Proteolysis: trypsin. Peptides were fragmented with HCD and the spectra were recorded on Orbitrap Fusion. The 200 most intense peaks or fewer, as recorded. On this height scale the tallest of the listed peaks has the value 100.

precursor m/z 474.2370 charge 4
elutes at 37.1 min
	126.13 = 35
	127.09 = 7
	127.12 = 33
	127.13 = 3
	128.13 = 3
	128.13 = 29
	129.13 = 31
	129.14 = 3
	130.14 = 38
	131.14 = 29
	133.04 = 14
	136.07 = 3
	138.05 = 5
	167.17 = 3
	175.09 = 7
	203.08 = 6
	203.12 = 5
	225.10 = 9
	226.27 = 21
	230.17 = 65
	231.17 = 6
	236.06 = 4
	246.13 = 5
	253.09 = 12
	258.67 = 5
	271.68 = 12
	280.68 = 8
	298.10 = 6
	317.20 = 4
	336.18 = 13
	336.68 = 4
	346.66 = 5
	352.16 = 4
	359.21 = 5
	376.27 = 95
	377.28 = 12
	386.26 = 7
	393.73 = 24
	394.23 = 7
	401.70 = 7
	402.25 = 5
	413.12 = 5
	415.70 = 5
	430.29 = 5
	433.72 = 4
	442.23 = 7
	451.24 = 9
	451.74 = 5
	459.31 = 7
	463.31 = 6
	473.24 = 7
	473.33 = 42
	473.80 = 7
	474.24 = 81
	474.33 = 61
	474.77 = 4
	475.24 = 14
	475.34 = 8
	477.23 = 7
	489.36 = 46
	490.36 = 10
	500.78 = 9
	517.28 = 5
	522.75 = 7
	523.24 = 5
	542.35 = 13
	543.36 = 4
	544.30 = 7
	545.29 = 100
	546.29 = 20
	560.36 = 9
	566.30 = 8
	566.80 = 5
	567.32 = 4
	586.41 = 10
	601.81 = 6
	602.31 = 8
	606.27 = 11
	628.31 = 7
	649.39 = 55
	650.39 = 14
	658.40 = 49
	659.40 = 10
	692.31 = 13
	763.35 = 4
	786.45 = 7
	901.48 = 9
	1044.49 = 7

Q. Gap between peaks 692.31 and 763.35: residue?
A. The gap comes to 71.04. The residue that fits is alanine (A), residue mass 71.04.

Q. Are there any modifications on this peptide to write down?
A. Yes; a TMT 6/10/11-plex tag on the N-terminus, oxidation on M4, carbamidomethylation on C10 and a TMT 6/10/11-plex tag on K12.

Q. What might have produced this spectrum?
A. (+229.16)-EDAM(+15.99)AMVDHC(+57.02)LK(+229.16)
Chance of being right: 0.99

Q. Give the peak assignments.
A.
126.13  tag reporter
127.12  tag reporter
127.13  tag reporter
128.13  tag reporter
128.13  tag reporter
129.13  tag reporter
129.14  tag reporter
130.14  tag reporter
131.14  tag reporter
133.04  imm(C(cam))
230.17  intact tag
231.17  intact tag 13C
352.16  internal-VDH
359.21  b1
376.27  y1
377.28  y1 13C
393.73  y4++
394.23  y4++ 13C
413.12  internal-DHC(+57.02)
442.23  y5-H2O++
451.24  y5++
451.74  y5++ 13C
474.24  precursor++++
489.36  y2
490.36  y2 13C
500.78  y6++
517.28  a3
566.30  y7++
566.80  y7++ 13C
601.81  y8++
602.31  y8++ 13C
628.31  b4-CH4SO
649.39  y3
650.39  y3 13C
692.31  b4
763.35  b5
786.45  y4
901.48  y5
1044.49  b8-CH4SO

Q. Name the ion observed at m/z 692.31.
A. Ion b4 is the peak at m/z 692.31: the first 4 residues (EDAM), charge 1+.

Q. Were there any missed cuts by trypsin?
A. Missed cleavages: none.

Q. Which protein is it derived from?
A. Matrin-3 (MATR3, P43243), residues 543 to 554.